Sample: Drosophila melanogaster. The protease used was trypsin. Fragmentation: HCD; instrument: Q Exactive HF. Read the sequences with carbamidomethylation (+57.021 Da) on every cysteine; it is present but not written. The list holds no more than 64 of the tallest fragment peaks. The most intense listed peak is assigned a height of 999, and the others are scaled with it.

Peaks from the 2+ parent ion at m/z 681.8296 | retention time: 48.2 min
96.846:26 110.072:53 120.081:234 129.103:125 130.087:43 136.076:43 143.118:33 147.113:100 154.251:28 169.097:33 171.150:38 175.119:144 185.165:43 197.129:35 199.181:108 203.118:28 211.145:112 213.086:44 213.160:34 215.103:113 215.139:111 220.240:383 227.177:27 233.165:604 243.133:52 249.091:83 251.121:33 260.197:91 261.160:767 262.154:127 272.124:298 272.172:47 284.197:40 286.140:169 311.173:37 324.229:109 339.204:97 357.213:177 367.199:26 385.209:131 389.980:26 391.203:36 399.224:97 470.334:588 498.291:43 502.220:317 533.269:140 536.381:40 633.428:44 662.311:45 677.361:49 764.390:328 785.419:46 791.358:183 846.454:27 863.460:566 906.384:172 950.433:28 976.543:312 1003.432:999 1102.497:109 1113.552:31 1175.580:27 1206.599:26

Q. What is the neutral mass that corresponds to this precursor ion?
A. The calculation (m/z − 1.00728) × 2 returns 1361.645 Da.

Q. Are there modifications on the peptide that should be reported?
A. None.

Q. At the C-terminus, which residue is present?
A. That is arginine (R).

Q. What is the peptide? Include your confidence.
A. IFVPDEEAAESR
Probability: 99%

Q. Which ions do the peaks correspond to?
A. imm F (120.081), y1 (175.119), internal-VP (197.129), internal-PD (213.086), a2 (233.165), b2 (261.160), y2 (262.154), internal-EAA (272.124), y9^2+ (502.220), y5 (533.269), y6 (662.311), y7 (791.358), y8 (906.384), y9 (1003.432), y10 (1102.497)

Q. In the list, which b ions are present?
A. b2.

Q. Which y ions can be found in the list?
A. y1, y2, y5, y6, y7, y8, y9 and y10.

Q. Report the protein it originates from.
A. Uncharacterized protein, isoform A (Dmel\CG13627, Q9VC50), residues 634 to 645; number of other genes with the same peptide: 1.